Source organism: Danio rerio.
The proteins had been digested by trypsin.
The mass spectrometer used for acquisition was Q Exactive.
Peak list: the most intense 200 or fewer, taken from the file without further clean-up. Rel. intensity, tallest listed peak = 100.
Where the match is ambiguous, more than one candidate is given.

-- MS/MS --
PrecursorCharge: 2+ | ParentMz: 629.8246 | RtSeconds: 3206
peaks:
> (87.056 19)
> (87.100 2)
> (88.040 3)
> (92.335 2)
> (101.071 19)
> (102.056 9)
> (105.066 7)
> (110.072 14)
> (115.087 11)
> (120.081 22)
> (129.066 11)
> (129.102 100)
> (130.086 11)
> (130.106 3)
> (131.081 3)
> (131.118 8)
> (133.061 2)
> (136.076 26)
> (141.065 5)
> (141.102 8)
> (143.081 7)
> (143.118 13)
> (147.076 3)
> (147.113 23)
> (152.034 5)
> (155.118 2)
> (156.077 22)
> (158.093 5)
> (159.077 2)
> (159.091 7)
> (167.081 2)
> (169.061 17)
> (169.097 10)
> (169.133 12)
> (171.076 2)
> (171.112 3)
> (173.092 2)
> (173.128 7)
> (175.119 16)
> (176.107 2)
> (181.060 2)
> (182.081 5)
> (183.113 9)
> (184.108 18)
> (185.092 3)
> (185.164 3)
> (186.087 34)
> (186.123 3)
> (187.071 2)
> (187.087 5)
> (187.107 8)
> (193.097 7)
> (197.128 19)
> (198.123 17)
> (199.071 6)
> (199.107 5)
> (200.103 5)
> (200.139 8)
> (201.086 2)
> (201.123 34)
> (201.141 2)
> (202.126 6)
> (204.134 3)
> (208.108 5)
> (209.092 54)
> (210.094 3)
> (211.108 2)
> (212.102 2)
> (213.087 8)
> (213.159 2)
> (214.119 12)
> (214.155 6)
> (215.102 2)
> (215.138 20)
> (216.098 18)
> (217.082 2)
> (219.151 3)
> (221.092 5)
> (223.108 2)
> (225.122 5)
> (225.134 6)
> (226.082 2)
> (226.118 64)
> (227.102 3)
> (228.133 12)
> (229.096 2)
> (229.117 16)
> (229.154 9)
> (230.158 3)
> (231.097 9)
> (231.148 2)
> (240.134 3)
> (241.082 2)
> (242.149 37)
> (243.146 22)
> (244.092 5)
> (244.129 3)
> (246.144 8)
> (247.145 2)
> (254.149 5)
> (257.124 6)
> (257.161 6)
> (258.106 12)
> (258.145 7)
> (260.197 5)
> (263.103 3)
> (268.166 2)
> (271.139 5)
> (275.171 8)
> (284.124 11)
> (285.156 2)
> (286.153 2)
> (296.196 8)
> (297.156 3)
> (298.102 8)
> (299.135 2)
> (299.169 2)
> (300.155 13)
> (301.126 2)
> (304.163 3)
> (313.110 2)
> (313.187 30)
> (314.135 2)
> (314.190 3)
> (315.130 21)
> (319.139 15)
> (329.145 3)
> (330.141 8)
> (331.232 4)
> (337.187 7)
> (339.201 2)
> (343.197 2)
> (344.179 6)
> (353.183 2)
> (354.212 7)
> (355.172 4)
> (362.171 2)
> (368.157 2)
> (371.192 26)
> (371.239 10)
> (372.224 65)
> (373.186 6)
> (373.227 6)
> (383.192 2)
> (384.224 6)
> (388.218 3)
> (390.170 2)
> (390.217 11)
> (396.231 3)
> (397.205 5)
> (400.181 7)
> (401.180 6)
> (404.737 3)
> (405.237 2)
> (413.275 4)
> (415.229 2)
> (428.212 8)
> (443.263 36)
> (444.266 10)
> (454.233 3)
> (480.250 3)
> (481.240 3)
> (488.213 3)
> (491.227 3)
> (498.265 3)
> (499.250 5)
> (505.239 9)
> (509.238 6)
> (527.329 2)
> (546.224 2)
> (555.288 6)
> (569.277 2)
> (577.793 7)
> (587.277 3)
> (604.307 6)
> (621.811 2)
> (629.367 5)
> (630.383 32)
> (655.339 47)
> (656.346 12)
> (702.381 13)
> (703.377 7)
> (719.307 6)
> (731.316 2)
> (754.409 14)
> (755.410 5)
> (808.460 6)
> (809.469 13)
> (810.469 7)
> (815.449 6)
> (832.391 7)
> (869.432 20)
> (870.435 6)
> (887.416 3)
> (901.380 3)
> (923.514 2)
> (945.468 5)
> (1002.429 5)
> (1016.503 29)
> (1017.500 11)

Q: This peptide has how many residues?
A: A total of 11 residues.

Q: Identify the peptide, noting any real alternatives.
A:
- NKFDVPDAPQK (confident)

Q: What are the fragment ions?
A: a1 = 87.056, immonium D = 88.040, immonium Q = 101.071, immonium F = 120.081, y1-H2O = 129.102, y1-NH3 = 130.086, y1-H2O M+1 = 130.106, y1 = 147.113, b2-H2O = 225.134, b2-NH3 = 226.118, b2 = 243.146, y2-H2O = 257.161, y2-NH3 = 258.145, y2 = 275.171, int PDA = 284.124, int APQ = 297.156, y3-H2O = 354.212, int FDV = 362.171, y3 = 372.224, b3-NH3 = 373.186, y3 M+1 = 373.227, int VPDA = 383.192, b3 = 390.217, b7-NH3^2+ = 400.181, y4 = 443.263, y4 M+1 = 444.266, b4-NH3 = 488.213, b4 = 505.239, int PDAPQ = 509.238, b5-NH3 = 587.277, b5 = 604.307, y6 = 655.339, y6 M+1 = 656.346, y7 = 754.409, y7 M+1 = 755.410, y8 = 869.432, y8 M+1 = 870.435, b8 = 887.416, y9 = 1016.503, y9 M+1 = 1017.500

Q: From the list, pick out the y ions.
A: y1, y2, y3, y4, y6, y7, y8 and y9.